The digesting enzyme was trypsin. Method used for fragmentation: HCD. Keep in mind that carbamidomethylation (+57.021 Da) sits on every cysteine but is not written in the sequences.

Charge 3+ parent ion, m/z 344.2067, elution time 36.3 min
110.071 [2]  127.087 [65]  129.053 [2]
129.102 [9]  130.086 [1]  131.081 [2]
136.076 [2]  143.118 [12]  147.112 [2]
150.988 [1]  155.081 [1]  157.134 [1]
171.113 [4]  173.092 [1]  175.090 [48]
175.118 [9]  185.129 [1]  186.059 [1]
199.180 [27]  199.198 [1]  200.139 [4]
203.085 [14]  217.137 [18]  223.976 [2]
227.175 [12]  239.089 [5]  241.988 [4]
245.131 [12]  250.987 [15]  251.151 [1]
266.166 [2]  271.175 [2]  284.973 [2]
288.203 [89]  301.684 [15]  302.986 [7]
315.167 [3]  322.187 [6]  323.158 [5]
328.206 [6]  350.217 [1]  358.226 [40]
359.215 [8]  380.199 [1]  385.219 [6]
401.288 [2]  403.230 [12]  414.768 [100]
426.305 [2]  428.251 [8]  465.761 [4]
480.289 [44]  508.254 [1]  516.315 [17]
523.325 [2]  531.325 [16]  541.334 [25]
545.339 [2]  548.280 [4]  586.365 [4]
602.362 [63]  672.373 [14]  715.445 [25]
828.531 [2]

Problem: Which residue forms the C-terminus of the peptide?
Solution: Arginine (R)

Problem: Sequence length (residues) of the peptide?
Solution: 9 amino acid residues.

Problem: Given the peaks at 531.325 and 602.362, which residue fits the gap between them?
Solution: Between the peaks lies a gap of 71.037, matching alanine (A), for which the residue mass is 71.037.

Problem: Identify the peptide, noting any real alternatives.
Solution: AMLLAKDIR [firm]

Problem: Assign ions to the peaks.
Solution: 175.118 -> y1, 288.203 -> y2, 403.230 -> y3, 531.325 -> y4, 266.166 -> y4^2, 602.362 -> y5, 301.684 -> y5^2, 715.445 -> y6, 358.226 -> y6^2, 828.531 -> y7, 414.768 -> y7^2, 480.289 -> y8^2, 203.085 -> b2, 271.175 -> y2-NH3, 385.219 -> y3-H2O, 175.090 -> a2, 157.134 -> internal LA-CO, 185.129 -> internal LA, 199.180 -> internal LL-CO, 200.139 -> internal AK, 217.137 -> internal ML-CO, 227.175 -> internal LL, 245.131 -> internal ML, 315.167 -> internal AKD, 426.305 -> internal LLAK, 428.251 -> internal LAKD

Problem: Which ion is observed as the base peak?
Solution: The ion y7^2 gives the peak at m/z 414.768; it corresponds to the last 7 residues (LLAKDIR), charge 2+.

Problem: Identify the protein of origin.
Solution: Advillin (AVIL, O75366), residues 187 to 195.

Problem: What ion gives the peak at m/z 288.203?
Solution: The signal at m/z 288.203 corresponds to y2, namely the last 2 residues (IR), charge 1+.